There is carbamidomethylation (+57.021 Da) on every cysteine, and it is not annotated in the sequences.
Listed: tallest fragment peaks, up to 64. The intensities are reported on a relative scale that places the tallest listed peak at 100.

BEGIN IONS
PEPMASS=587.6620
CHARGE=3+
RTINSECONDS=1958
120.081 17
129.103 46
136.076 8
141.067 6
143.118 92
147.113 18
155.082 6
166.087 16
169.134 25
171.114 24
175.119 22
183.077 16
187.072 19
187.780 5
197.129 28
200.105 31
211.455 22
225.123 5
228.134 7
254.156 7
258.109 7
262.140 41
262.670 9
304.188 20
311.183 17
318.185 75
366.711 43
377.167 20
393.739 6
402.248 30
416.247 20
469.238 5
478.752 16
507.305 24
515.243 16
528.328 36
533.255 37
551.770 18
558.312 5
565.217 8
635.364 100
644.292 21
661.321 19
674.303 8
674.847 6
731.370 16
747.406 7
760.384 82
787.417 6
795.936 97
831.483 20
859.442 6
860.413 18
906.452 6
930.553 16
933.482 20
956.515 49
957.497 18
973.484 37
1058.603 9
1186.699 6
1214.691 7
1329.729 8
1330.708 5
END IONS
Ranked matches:
  AVPGRPVQPVVQGVDDK (prob. 0.99)
Modifications: none | Molecular formula: C77H129N23O24 | Calculated monoisotopic mass: 1759.9581 Da | Intensity explained: 51% | Bond coverage: 10 of 16 | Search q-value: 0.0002 | Species: Brucella abortus | Order not fixed by the main ion series: A1-V2, G4-Q8, G13-V14
Identified fragments:
129.103 → y1-18
143.118 → a2
147.113 → y1
171.114 → b2
262.140 → y2
311.183 → internal-PGR
377.167 → y3
478.752 → y9^2
507.305 → internal-PGRPV
515.243 → y5-18
533.255 → y5
635.364 → internal-PGRPVQ
644.292 → y6-17
661.321 → y6
747.406 → y14^2
760.384 → y7
787.417 → y15-17^2
795.936 → y15^2
859.442 → y8
956.515 → y9

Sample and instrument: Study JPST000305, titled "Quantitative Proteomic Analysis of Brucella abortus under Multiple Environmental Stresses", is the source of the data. Species of origin: Brucella abortus. The sample: strain: 104-M; material: cells. The proteins had been digested by trypsin. The spectra were recorded on Q Exactive.